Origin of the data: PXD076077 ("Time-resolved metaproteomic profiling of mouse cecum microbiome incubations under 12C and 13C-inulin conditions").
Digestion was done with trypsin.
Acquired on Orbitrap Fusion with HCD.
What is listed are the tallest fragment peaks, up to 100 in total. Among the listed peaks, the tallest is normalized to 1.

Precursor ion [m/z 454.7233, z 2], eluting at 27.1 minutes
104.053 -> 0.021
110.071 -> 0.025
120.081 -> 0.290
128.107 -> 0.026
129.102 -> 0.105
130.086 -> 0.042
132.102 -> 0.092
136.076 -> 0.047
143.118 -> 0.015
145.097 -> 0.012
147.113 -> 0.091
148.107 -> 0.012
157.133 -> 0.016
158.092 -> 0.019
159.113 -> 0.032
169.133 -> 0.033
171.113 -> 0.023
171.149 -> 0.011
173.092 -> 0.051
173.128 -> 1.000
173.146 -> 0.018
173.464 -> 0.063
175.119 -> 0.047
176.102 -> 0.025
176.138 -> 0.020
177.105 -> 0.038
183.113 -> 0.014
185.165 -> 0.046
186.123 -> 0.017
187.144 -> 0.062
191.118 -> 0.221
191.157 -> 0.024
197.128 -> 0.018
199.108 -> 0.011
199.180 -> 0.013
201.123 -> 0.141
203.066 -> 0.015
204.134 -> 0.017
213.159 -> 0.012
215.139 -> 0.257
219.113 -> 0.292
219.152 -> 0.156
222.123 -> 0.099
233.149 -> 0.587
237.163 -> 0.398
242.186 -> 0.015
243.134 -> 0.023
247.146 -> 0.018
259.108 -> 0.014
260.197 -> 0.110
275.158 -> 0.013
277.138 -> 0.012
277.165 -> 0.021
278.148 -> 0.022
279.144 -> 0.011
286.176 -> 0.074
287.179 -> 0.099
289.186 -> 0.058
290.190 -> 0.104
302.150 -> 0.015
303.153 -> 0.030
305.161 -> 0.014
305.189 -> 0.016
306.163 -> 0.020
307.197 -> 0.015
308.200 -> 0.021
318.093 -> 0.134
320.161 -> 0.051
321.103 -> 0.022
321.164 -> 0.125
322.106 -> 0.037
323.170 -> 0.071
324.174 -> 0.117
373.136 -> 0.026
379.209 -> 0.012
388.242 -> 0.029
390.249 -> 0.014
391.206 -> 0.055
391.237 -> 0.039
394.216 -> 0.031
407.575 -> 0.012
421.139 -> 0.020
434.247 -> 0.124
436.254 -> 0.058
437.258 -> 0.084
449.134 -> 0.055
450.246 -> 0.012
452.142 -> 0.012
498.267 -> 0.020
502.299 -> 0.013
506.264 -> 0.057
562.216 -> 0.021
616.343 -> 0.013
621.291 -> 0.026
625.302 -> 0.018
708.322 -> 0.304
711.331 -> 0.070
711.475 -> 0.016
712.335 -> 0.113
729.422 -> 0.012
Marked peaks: {"y1 +K": 147.113, "y2 +L": 260.197, "y3 +M": 391.237, "y4 +D": 506.264, "y5 +D": 621.291, "y6 +S": 708.322, "b2 +SL": 201.123, "y1-H2O": 129.102, "y1-NH3": 130.086, "y2-H2O": 242.186, "b2-H2O": 183.113, "a2": 173.128, "int(SDD)": 318.093, "int(SDDM)": 449.134, "immonium M": 104.053}
Candidate peptides: {"SLSDDMLK": "99%"}
Modified residues: none
Chemical formula: C37H65N9O15S
Precursor mass error: -0.0 ppm
Bond coverage: 6 of 7
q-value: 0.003
Observed mass: 907.432 Da